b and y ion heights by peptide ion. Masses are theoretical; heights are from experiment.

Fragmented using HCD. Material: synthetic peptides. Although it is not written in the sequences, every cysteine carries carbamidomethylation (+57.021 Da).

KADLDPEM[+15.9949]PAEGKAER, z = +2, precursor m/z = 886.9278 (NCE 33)
175.119  100 "y1+"
200.139  17 "b2+"
315.166  10 "b3+"
375.199  6 "y3+"
428.250  12 "b4+"
543.277  9 "b5+"
640.330  7 "b6+"
1398.657  12 "b13+"

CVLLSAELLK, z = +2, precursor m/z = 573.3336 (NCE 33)
147.113  27 "y1+"
260.106  73 "b2+"
260.197  20 "y2+"
373.190  22 "b3+"
373.281  16 "y3+"
502.324  9 "y4+"
660.393  45 "y6+"
773.477  49 "y7+"
886.561  100 "y8+"
985.629  7 "y9+"

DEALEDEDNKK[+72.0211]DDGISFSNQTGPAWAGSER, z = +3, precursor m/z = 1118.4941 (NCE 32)
175.119  40 "y1+"
245.077  51 "b2+"
304.162  5 "y2+"
316.114  93 "b3+"
391.194  17 "y3+"
429.198  21 "b4+"
437.214  4 "y8++"
448.215  67 "y4+"
519.252  95 "y5+"
558.241  7 "b5+"
637.300  6 "y12++"
673.268  4 "b6+"
680.816  4 "y13++"
705.331  55 "y6+"
737.813  1 "b12++"
776.369  13 "y7+"
797.866  9 "y15++"
802.310  4 "b7+"
823.837  10 "b14++"
873.421  54 "y8+"
880.379  3 "b15++"
930.443  100 "y9+"
997.429  1 "b17++"
1031.380  1 "b9+"
1031.490  55 "y10+"
1098.004  2 "y20++"
1159.475  4 "b10+"
1159.549  26 "y11+"
1161.996  2 "b20++"
1273.592  11 "y12+"
1289.557  2 "b23++"
1359.591  8 "b11+"
1360.624  19 "y13+"
1398.621  3 "y25++"
1474.618  8 "b12+"
1507.692  3 "y14+"
1519.684  1 "y27++"
1594.724  16 "y15+"
1646.666  2 "b14+"
1759.750  4 "b15+"
1994.884  5 "y19+"

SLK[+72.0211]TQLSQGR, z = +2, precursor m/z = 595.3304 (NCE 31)
175.119  10 "y1+"
201.123  16 "b2+"
232.140  14 "y2+"
344.690  1 "y6++"
360.199  9 "y3+"
395.214  1 "y7++"
401.239  35 "b3+"
447.231  33 "y4+"
479.764  1 "b8++"
495.272  14 "y8++"
502.287  6 "b4+"
551.814  2 "y9++"
560.315  25 "y5+"
630.346  3 "b5+"
688.374  37 "y6+"
743.430  1 "b6+"
789.421  100 "y7+"
958.520  1 "b8+"
989.537  39 "y8+"
1015.542  1 "b9+"
1102.621  1 "y9+"

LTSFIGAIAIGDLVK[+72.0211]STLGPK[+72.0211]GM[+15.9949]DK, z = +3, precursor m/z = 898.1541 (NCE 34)
147.113  14 "y1+"
215.139  16 "b2+"
262.140  7 "y2+"
382.186  9 "y6++"
410.697  7 "y7++"
449.239  11 "b4+"
466.197  34 "y4+"
690.382  16 "b7+"
763.365  37 "y6+"
803.466  9 "b8+"
820.387  100 "y7+"
874.503  15 "b9+"
933.471  20 "y8+"
987.587  11 "b10+"
1034.519  16 "y9+"
1121.551  38 "y10+"
1159.636  10 "b12+"
1321.667  23 "y11+"
1420.735  6 "y12+"

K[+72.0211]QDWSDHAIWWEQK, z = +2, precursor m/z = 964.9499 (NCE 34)
147.113  70 "y1+"
275.171  45 "y2+"
329.182  67 "b2+"
404.214  54 "y3+"
444.209  100 "b3+"
520.725  19 "b8++"
590.293  64 "y4+"
776.373  89 "y5+"
960.494  27 "y7+"
969.406  42 "b7+"
1040.443  95 "b8+"
1097.553  34 "y8+"
1153.527  82 "b9+"
1339.607  27 "b10+"
1525.686  24 "b11+"

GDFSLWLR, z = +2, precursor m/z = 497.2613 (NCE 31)
173.056  18 "b2+"
175.119  37 "y1+"
288.203  21 "y2+"
294.187  2 "y4++"
320.124  8 "b3+"
337.703  1 "y5++"
407.156  6 "b4+"
411.237  1 "y6++"
474.282  75 "y3+"
520.240  1 "b5+"
587.366  61 "y4+"
674.398  100 "y5+"
706.320  1 "b6+"
819.404  1 "b7+"
821.467  29 "y6+"
936.494  1 "y7+"

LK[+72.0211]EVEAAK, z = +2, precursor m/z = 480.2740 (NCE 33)
147.113  37 "y1+"
218.150  21 "y2+"
289.187  30 "y3+"
314.207  37 "b2+"
371.703  46 "b6++"
418.230  23 "y4+"
423.732  16 "y7++"
443.250  16 "b3+"
517.298  33 "y5+"
542.318  7 "b4+"
646.341  100 "y6+"
671.361  4 "b5+"
742.398  10 "b6+"
846.457  69 "y7+"

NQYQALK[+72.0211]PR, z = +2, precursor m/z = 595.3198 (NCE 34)
175.119  35 "y1+"
243.109  57 "b2+"
272.172  43 "y2+"
406.172  23 "b3+"
472.288  26 "y3+"
585.372  44 "y4+"
656.409  70 "y5+"
784.468  66 "y6+"
947.531  100 "y7+"

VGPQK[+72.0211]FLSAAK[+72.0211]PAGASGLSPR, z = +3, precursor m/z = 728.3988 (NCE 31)
175.119  18 "y1+"
254.150  2 "b3+"
272.172  13 "y2+"
359.204  7 "y3+"
382.208  5 "b4+"
421.742  3 "b7++"
456.749  32 "y10++"
465.258  2 "b8++"
472.288  2 "y4+"
529.309  7 "y5+"
556.807  4 "y11++"
582.325  4 "b5+"
616.341  12 "y6+"
627.844  5 "y13++"
671.360  1 "y14++"
684.880  1 "b12++"
687.378  7 "y7+"
729.393  27 "b6+"
744.400  23 "y8+"
784.428  1 "b15++"
815.437  20 "y9+"
842.477  8 "b7+"
901.494  1 "y17++"
912.490  100 "y10+"
929.509  2 "b8+"
956.512  3 "b19++"
965.523  2 "y18++"
1000.546  3 "b9+"
1071.583  13 "b10+"
1112.606  3 "y11+"
1183.643  2 "y12+"
1254.680  1 "y13+"
1271.699  2 "b11+"

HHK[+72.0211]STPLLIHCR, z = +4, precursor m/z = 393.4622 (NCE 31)
138.066  9 "b2++"
175.119  67 "y1+"
238.124  37 "b3++"
271.158  3 "y6+++"
275.125  100 "b2+"
281.640  31 "b4++"
332.164  18 "b5++"
349.692  13 "y5++"
380.690  17 "b6++"
406.234  3 "y6++"
475.241  25 "b3+"
493.775  12 "b8++"
548.800  1 "y9++"
585.293  2 "y4+"
663.321  11 "b5+"
811.461  4 "y6+"
986.542  6 "b8+"
1099.626  2 "b9+"

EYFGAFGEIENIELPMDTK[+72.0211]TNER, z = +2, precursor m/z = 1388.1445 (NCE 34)
175.119  9 "y1+"
293.113  5 "b2+"
304.162  3 "y2+"
418.204  5 "y3+"
497.203  2 "b4+"
519.252  9 "y4+"
568.240  6 "b5+"
715.309  3 "b6+"
719.368  5 "y5+"
772.330  3 "b7+"
820.416  34 "y6+"
901.373  6 "b8+"
935.443  7 "y7+"
1014.457  3 "b9+"
1066.483  3 "y8+"
1104.528  1 "y18++"
1163.536  100 "y9+"
1276.620  28 "y10+"
1405.663  31 "y11+"
1518.747  9 "y12+"
1632.790  9 "y13+"
1761.832  9 "y14+"
1874.916  6 "y15+"

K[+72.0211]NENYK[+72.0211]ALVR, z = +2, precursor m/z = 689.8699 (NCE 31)
175.119  100 "y1+"
274.187  26 "y2+"
315.166  56 "b2+"
361.161  1 "b5++"
387.271  16 "y3+"
411.248  5 "y6++"
444.209  27 "b3+"
458.309  17 "y4+"
461.219  2 "b6++"
558.252  4 "b4+"
658.425  25 "y5+"
721.315  7 "b5+"
821.488  16 "y6+"
921.431  67 "b6+"
935.531  36 "y7+"
992.468  7 "b7+"
1064.573  31 "y8+"
1105.552  4 "b8+"
1178.616  30 "y9+"
1204.621  1 "b9+"

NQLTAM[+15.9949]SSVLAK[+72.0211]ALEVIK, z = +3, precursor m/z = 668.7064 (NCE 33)
147.113  50 "y1+"
243.109  57 "b2+"
260.197  27 "y2+"
356.193  25 "b3+"
359.265  24 "y3+"
436.776  17 "y7++"
457.241  5 "b4+"
472.295  7 "y8++"
488.308  36 "y4+"
528.278  14 "b5+"
528.837  6 "y9++"
601.392  33 "y5+"
666.845  9 "b12++"
672.429  81 "y6+"
675.313  19 "b6+"
762.345  12 "b7+"
849.377  13 "b8+"
872.545  62 "y7+"
943.582  100 "y8+"
948.445  15 "b9+"
1056.666  59 "y9+"
1061.530  10 "b10+"
1132.567  14 "b11+"
1155.735  13 "y10+"
1242.767  7 "y11+"
1329.799  7 "y12+"